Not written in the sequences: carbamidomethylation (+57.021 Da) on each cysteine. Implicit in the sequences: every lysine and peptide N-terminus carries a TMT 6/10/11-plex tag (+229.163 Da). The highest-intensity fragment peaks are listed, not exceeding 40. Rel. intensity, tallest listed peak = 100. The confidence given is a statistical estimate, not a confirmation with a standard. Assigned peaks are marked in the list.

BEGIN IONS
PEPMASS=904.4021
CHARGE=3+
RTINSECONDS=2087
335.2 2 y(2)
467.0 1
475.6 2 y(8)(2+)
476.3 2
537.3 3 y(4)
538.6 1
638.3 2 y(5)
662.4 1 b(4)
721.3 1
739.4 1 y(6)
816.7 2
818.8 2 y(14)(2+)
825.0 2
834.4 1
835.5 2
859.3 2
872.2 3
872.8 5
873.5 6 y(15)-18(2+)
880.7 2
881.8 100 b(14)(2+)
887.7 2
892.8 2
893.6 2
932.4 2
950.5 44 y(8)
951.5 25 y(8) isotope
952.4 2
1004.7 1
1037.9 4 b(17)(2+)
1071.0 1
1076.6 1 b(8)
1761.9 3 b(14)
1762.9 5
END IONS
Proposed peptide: GNNFTANQNNDDNIPNTTSDCR, 90%
Modifications: only the fixed ones
Elemental formula: C104[13C]4H168N35[15N]O44S
Calculated mass: 2710.1840 Da
Error: +0.2 ppm
Matched intensity: 83%
Bond coverage: 7 of 21
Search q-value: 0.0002
From protein: Zinc finger and BTB domain-containing protein 5 (ZBTB5, O15062)
Location: 418-439
Taxon: Homo sapiens
Observed mass: 2710.184 Da

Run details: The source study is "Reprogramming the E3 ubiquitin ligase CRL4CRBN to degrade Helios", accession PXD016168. Taxonomy: Homo sapiens. Sample details: run type: fraction series; strain: Jurkat; material: cells; health: T-cell acute lymphoblastic leukemia cell line; time: 4 hours; tmt channels: vehicle (DMSO) x3, ALV1 1 µM, ALV2 1 µM; fraction: 16. Enzyme used for proteolysis: trypsin. How were the spectra acquired? On Orbitrap Fusion Lumos, using CID. Low-resolution MS/MS; allow 0.5 m/z on fragment masses.